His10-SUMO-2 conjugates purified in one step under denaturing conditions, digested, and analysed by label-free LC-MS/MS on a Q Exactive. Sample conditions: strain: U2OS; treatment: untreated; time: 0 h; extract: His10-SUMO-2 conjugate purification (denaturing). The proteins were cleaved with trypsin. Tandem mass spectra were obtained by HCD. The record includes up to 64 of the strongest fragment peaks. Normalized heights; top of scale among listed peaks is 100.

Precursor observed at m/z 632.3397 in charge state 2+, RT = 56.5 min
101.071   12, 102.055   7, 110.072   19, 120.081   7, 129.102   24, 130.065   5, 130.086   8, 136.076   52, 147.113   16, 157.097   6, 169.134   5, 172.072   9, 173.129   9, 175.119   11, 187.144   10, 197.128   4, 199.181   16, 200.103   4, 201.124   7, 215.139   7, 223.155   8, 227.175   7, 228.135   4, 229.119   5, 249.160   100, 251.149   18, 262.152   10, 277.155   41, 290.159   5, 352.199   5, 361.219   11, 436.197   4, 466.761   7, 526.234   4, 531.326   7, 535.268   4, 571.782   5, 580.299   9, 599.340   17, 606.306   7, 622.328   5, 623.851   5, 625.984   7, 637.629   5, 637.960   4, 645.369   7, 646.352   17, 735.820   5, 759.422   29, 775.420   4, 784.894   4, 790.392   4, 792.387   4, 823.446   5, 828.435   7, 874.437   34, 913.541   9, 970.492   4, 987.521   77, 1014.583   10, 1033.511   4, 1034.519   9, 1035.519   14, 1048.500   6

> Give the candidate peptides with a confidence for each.
YILDNNGIVSR
Est. probability: 99%

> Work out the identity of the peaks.
249.160  a2
987.521  y9
136.076  Imm-Y
277.155  b2
874.437  y8
199.181  IL-28 internal
175.119  y1
361.219  y3
262.152  y2
172.072  NG internal
531.326  y5
645.369  y6
227.175  IL internal
201.124  LD-28 internal
229.119  LD internal
970.492  y9-17

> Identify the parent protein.
Axin-1 (AXIN1, O15169), residues 148 to 158.